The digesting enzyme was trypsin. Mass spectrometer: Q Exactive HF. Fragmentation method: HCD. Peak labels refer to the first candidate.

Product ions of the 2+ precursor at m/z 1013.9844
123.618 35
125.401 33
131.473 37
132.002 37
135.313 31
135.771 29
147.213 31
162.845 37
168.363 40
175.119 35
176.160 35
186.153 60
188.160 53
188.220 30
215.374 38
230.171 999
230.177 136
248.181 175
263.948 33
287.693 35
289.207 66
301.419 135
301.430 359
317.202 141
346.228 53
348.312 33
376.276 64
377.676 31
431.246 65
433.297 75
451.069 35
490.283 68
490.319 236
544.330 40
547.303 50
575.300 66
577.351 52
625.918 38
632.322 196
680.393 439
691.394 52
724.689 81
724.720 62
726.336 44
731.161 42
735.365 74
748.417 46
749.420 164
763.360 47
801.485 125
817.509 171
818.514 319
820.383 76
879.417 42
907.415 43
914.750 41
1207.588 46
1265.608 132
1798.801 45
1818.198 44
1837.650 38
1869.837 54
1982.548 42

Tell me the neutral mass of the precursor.
2025.954 Da, found by subtracting 1.00728 from the m/z and multiplying the difference by 2.

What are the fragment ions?
376.276: y1, 433.297: y2, 490.319: y3, 577.351: y4, 691.394: y6, 748.417: y7, 1207.588: y14, 317.202: b1, 431.246: b3, 575.300: b5, 632.322: b6, 763.360: b7, 820.383: b8, 907.415: b9, 289.207: a1, 346.228: a2, 547.303: a5, 735.365: a7, 879.417: a9, 230.171: whole tag

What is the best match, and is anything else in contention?
(tmt)-SGGSGGMGSGGGGGSGGGSGGK(tmt) [99%]

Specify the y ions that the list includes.
y1, y2, y3, y4, y6, y7 and y14.